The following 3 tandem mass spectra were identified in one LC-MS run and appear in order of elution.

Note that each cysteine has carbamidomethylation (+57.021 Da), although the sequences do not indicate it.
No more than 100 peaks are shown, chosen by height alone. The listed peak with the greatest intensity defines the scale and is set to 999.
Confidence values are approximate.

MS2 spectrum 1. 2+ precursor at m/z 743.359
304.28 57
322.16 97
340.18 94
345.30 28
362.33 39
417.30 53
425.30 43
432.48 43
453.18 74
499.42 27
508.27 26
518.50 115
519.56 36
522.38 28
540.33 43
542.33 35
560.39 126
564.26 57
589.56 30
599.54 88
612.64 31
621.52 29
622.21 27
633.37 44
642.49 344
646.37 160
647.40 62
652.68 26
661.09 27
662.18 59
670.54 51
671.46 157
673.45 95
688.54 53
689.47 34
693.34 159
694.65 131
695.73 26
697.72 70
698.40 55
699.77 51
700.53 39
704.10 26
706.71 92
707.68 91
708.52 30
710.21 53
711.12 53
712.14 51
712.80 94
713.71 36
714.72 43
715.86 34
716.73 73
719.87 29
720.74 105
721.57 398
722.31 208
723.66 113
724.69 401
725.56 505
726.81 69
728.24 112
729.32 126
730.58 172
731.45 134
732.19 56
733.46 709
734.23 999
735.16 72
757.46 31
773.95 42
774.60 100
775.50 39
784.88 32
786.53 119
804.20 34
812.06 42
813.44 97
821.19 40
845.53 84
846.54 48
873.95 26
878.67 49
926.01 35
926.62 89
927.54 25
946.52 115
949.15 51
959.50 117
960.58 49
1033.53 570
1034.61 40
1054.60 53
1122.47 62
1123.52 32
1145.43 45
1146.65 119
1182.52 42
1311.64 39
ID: SDHISCIIQQER - 99%
Formula: C60H100N20O22S; Share of listed intensity explained: 33%; Source protein: Folic acid synthesis protein FOL1 (FOL1, P53848)
Peak identities:
ion	m/z
y_2	304.28
b_3-H2O	322.16
b_3	340.18
a_4	425.30
b_4	453.18
b_5	540.33
y_4-H2O	542.33
y_4	560.39
y_10^2	642.49
y_5	673.45
p-H2O^2	734.23
y_6	786.53
b_7	813.44
b_8	926.62
b_8 13C	927.54
y_7	946.52
y_8	1033.53
y_8 13C	1034.61
b_9	1054.60
y_9	1146.65
b_10	1182.52
b_11	1311.64

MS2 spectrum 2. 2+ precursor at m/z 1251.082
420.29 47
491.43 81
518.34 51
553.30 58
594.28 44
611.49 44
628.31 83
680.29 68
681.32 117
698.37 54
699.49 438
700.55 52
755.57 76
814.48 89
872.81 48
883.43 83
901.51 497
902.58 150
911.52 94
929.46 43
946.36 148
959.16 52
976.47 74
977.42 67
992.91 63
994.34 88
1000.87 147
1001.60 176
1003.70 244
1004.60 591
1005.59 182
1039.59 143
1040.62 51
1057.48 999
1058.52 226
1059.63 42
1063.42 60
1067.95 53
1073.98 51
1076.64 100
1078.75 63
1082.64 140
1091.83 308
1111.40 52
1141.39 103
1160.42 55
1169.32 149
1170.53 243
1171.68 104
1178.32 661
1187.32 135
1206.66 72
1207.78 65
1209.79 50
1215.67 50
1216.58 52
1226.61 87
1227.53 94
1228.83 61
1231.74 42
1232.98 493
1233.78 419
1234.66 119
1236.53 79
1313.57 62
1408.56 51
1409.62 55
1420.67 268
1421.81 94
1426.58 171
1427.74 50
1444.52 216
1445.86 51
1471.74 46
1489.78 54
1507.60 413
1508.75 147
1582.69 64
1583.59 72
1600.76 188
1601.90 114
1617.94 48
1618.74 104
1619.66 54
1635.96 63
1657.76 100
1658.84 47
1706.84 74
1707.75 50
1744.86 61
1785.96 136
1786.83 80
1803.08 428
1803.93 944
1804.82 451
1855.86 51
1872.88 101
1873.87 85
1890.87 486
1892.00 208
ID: YGVYQSPAQSYSIGVSDAHAASDK - 99%
Formula: C109H161N29O39; Share of listed intensity explained: 64%; Source protein: Eisosome protein 1 (EIS1, Q05050)
Peak identities:
ion	m/z
y_4	420.29
y_5	491.43
b_5-NH3	594.28
y_6	628.31
b_6-H2O	680.29
b_6-NH3 or y_7-H2O	681.32
b_6	698.37
y_7	699.49
y_7 13C	700.55
y_8	814.48
y_9-H2O	883.43
y_9	901.51
y_19^2	946.36
b_9-H2O	976.47
b_9	994.34
y_11-H2O	1039.59
y_11-H2O 13C	1040.62
y_11	1057.48
y_11 13C	1058.52
b_10-H2O	1063.42
y_21-H2O^2	1082.64
y_21^2	1091.83
y_22^2	1141.39
y_12	1170.53
y_12 13C	1171.68
b_23^2	1178.32
a_11	1216.58
b_11-H2O	1226.61
b_11-NH3	1227.53
b_12-H2O	1313.57
y_14	1420.67
y_14 13C	1421.81
b_13-H2O	1426.58
b_13	1444.52
y_15-H2O	1489.78
y_15	1507.60
y_15 13C	1508.75
b_15-H2O	1582.69
b_15-NH3	1583.59
b_15	1600.76
b_15 13C	1601.90
y_16-NH3	1618.74
y_16-NH3 13C	1619.66
y_17	1706.84
y_17 13C	1707.75
y_18-H2O or b_17-NH3	1785.96
y_18	1803.93
y_18 13C	1804.82
b_18-H2O	1855.86
y_19-H2O	1872.88
y_19	1890.87
y_19 13C	1892.00

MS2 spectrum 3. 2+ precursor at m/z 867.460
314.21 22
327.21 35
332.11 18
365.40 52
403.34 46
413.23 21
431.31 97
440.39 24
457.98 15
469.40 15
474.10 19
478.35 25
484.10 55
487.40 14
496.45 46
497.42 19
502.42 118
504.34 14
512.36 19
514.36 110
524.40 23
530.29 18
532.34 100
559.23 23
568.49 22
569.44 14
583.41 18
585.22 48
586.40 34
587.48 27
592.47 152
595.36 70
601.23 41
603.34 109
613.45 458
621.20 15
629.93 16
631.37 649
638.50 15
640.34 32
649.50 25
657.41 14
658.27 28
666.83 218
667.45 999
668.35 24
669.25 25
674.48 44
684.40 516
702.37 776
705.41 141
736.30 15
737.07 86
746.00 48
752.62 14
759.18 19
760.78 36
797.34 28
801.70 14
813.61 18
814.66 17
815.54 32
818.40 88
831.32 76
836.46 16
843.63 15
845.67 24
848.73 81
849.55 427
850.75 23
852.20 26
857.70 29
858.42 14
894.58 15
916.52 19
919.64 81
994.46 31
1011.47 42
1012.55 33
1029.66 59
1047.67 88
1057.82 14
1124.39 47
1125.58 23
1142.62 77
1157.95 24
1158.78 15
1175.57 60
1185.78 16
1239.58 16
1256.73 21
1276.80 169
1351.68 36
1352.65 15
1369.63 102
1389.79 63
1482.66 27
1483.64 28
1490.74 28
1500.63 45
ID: NETLTQQTIINIMSK - 99%
Formula: C73H128N20O26S; Share of listed intensity explained: 20%; Source protein: NAD-specific glutamate dehydrogenase (GDH2, P33327)
Peak identities:
ion	m/z
b_3-H2O	327.21
b_4-H2O	440.39
y_4	478.35
y_9^2	524.40
b_5	559.23
y_5	592.47
b_6-H2O	669.25
y_6	705.41
y_13-H2O^2	737.07
y_13^2	746.00
b_7-H2O	797.34
b_7	815.54
y_7	818.40
y_8	919.64
b_9-H2O	1011.47
y_9	1047.67
b_10	1142.62
y_10	1175.57
b_11	1256.73
y_11	1276.80
b_12-H2O	1351.68
b_12	1369.63
y_12	1389.79
b_13-H2O	1482.66
b_13-NH3	1483.64
y_13	1490.74
b_13	1500.63

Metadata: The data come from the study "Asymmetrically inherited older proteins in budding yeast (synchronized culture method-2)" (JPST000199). organism=Saccharomyces cerevisiae. The study seeks yeast proteins whose older copies are preferentially retained by mother cells at division, which may contribute to replicative aging. Virgin G1 cells were grown through one synchronized cycle while newly synthesized proteins were labelled with stable-isotope amino acids; mother and daughter cells were then separated and their proteomes analysed in three datasets, each fractionated. Recorded for this sample: run type: fraction series; material: mother cells; time: one synchronized cell cycle from virgin G1 cells; fraction: 9. Digestion of the proteins employed trypsin. MS used: LTQ Orbitrap. The fragment scans are low resolution (about ±0.5 m/z).